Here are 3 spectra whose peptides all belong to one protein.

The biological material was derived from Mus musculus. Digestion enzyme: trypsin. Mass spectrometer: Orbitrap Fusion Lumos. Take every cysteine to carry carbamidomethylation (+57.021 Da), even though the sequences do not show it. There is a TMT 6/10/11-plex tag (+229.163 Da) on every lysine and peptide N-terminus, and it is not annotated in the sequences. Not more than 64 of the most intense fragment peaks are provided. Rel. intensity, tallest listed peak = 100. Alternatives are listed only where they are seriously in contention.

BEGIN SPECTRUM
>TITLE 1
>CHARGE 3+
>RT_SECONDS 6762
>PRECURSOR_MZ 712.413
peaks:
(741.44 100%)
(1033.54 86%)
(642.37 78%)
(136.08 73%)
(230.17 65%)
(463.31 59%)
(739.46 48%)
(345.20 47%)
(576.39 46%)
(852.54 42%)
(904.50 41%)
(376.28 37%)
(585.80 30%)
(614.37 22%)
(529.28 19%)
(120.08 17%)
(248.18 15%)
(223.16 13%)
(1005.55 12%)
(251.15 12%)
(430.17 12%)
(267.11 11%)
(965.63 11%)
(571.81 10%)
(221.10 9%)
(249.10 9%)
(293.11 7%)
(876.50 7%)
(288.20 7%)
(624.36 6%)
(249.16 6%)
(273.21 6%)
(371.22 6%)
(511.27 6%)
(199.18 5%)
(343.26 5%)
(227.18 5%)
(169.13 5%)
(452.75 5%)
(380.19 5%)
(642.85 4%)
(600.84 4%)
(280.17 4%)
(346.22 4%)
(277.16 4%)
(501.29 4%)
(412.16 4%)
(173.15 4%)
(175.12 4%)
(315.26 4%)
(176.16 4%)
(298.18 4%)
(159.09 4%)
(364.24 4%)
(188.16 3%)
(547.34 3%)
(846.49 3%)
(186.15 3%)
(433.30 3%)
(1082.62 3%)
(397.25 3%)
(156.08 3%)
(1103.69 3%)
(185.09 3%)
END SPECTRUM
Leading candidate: DPSLVYEHLLYLSK
Estimated confidence: almost certain, 99%
Alternatives: n/a
Labelled peaks: [(136.08, "Imm-Y"), (185.09, "PS internal"), (199.18, "LL-CO internal"), (223.16, "y2-H2O²⁺"), (227.18, "LL internal"), (230.17, "cleaved tag"), (249.10, "EH-H2O internal"), (249.16, "LY-CO internal"), (251.15, "HL internal"), (267.11, "EH internal"), (277.16, "LY internal"), (280.17, "PSL-H2O internal"), (293.11, "YE internal"), (298.18, "PSL internal"), (345.20, "b1"), (364.24, "HLL internal"), (376.28, "y1"), (380.19, "EHL internal"), (397.25, "PSLV internal"), (412.16, "YEH-H2O internal"), (430.17, "YEH internal"), (463.31, "y2"), (501.29, "a3"), (511.27, "b3-H2O"), (529.28, "b3"), (576.39, "y3"), (585.80, "b8²⁺"), (614.37, "a4"), (624.36, "b4-H2O"), (642.37, "b4"), (739.46, "y4"), (741.44, "b5"), (852.54, "y5"), (876.50, "a6"), (904.50, "b6"), (965.63, "y6"), (1005.55, "a7"), (1033.54, "b7")]

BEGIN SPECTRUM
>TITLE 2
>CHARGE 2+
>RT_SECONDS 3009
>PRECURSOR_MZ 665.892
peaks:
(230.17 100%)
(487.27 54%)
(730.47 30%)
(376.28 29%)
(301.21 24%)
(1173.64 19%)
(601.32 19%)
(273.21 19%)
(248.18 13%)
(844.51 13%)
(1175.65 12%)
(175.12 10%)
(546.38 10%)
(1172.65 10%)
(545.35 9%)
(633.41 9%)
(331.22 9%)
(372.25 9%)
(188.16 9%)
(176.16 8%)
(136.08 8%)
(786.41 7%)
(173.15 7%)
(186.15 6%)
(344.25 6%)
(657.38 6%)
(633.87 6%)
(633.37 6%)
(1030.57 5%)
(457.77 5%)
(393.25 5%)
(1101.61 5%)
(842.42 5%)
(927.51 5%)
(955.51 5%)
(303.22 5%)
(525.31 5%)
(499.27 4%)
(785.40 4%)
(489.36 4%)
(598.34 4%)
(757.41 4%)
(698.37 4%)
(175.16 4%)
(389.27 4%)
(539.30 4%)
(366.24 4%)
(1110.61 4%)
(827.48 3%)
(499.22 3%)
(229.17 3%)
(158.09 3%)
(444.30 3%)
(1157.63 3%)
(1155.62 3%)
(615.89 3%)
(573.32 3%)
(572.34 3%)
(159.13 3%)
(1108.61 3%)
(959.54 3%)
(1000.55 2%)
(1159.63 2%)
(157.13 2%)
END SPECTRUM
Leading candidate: AADNPSGLK
Estimated confidence: almost certain, 99%
Alternatives: n/a
Labelled peaks: [(230.17, "cleaved tag"), (273.21, "a1"), (301.21, "b1"), (344.25, "a2"), (372.25, "b2"), (376.28, "y1"), (487.27, "b3"), (489.36, "y2"), (546.38, "y3"), (573.32, "a4"), (601.32, "b4"), (633.41, "y4"), (657.38, "parent-NH3²⁺"), (698.37, "b5"), (730.47, "y5"), (757.41, "a6"), (785.40, "b6"), (827.48, "y6-NH3"), (842.42, "b7"), (844.51, "y6"), (927.51, "a8"), (955.51, "b8"), (959.54, "y7"), (1030.57, "y8")]

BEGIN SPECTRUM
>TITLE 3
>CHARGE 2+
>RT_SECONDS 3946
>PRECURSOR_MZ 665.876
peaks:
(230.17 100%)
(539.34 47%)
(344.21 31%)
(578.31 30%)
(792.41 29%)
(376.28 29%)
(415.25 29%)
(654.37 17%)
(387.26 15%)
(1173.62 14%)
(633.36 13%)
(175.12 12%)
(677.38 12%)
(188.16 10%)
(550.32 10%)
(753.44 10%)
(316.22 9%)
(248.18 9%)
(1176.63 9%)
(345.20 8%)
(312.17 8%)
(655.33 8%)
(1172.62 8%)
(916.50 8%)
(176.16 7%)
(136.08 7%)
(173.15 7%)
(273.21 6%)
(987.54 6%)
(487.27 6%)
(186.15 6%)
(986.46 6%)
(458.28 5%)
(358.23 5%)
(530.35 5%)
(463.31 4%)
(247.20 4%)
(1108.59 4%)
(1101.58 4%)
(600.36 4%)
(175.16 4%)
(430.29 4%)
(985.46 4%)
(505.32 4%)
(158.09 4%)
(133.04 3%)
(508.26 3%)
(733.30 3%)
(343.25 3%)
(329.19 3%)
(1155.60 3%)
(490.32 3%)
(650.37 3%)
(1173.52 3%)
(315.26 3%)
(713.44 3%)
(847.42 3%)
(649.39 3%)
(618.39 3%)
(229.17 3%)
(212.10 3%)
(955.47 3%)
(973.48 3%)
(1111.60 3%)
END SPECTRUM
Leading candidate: NAYVDYK
Estimated confidence: almost certain, 99%
Alternatives: n/a
Labelled peaks: [(136.08, "Imm-Y"), (230.17, "cleaved tag"), (316.22, "a1"), (344.21, "b1"), (376.28, "y1"), (387.26, "a2"), (415.25, "b2"), (539.34, "y2"), (550.32, "a3"), (578.31, "b3"), (649.39, "a4"), (654.37, "y3"), (677.38, "b4"), (753.44, "y4"), (792.41, "b5"), (916.50, "y5"), (955.47, "b6"), (987.54, "y6")]

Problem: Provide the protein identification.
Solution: Sperm-associated antigen 1 (Spag1, Q80ZX8).

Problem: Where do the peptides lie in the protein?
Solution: AADNPSGLK (426-434), NAYVDYK (524-530), DPSLVYEHLLYLSK (840-853).

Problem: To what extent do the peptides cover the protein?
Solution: Residues covered: 30; residues in the protein: 901; coverage: 3%.